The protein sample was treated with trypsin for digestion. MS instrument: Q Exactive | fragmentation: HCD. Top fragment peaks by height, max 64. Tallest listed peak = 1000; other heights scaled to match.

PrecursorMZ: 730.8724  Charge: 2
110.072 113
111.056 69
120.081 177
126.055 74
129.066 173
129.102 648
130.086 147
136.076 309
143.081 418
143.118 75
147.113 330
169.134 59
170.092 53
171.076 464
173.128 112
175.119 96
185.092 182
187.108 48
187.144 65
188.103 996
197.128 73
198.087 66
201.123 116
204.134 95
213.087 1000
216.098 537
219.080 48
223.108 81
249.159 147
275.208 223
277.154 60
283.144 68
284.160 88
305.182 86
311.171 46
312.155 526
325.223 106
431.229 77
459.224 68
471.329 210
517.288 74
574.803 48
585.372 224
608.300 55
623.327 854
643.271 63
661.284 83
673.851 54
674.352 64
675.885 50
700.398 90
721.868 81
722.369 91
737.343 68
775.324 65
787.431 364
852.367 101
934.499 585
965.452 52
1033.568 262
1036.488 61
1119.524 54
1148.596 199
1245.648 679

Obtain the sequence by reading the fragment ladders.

A neutral mass of 1459.730 Da follows from the precursor at m/z 730.8724 with charge 2+.

y series from the C-terminal end, starting value H2O + H+ (19.018):
y1 147.113: +128.095 = K
y2 275.208: +128.095 = K
y4 471.329: +196.121 = tentatively P + V, order unknown
y5 585.372: +114.043 = N
y6 700.398: +115.026 = D
y7 787.431: +87.033 = S
y8 934.499: +147.068 = F
y9 1033.568: +99.069 = V
y10 1148.596: +115.028 = D
y11 1245.648: +97.052 = P
Delta mass, final y ion to intact peptide (MH+): 215.09 = tentatively N + T, or Q + S, order unknown

These singly charged ions give only part of the sequence: [215.09 Da]PDVFSDN[196.121 Da]KK.

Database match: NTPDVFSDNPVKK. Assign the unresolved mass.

NT weighs 215.091, for the gap of 215.09.
PV weighs 196.121, for the gap of 196.121.
Total: 1459.731 Da calculated, 1459.730 Da from the precursor.

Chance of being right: 0.99
What each peak is: 120.08 is imm. F | 129.10 is y1-H2O | 130.09 is y1-NH3 | 147.11 is y1 | 169.13 is internal PV-CO | 185.09 is internal PD-CO | 188.10 is a2 | 197.13 is internal PV | 198.09 is b2-H2O | 213.09 is internal PD | 216.10 is b2 | 275.21 is y2 | 311.17 is internal NPV | 312.16 is internal PDV | 325.22 is internal PVK | 459.22 is internal PDVF | 471.33 is y4 | 517.29 is y9++ | 574.80 is y10++ | 585.37 is y5 | 623.33 is y11++ | 661.28 is internal PDVFSD | 673.85 is y12++ | 674.35 is y12++ isotope | 700.40 is y6 | 721.87 is precursor-H2O++ | 722.37 is precursor-H2O++ isotope | 787.43 is y7 | 934.50 is y8 | 1033.57 is y9 | 1148.60 is y10 | 1245.65 is y11